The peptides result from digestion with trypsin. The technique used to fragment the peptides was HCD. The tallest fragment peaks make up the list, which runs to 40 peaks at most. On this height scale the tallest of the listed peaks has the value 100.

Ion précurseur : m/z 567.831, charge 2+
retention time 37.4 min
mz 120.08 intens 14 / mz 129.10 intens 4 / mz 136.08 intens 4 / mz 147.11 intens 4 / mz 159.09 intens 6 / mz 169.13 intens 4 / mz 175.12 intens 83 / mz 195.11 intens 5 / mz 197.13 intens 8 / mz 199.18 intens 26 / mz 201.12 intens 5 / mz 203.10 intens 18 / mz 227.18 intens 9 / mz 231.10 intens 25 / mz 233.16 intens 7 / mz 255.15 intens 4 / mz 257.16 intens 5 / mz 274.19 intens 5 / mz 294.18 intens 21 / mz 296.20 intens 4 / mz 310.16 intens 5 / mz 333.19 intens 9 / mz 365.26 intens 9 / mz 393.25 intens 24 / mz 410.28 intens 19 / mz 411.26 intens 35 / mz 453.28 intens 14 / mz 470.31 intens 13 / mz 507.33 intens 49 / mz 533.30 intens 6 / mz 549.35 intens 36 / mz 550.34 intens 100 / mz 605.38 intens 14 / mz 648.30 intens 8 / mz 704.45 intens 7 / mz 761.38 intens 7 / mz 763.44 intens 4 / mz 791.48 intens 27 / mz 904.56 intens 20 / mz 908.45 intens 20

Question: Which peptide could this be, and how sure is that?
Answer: TEISVGILFR (secure)

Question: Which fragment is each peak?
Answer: 120.08 imm. F; 175.12 y1; 203.10 a2; 231.10 b2; 605.38 y5; 704.45 y6; 791.48 y7; 904.56 y8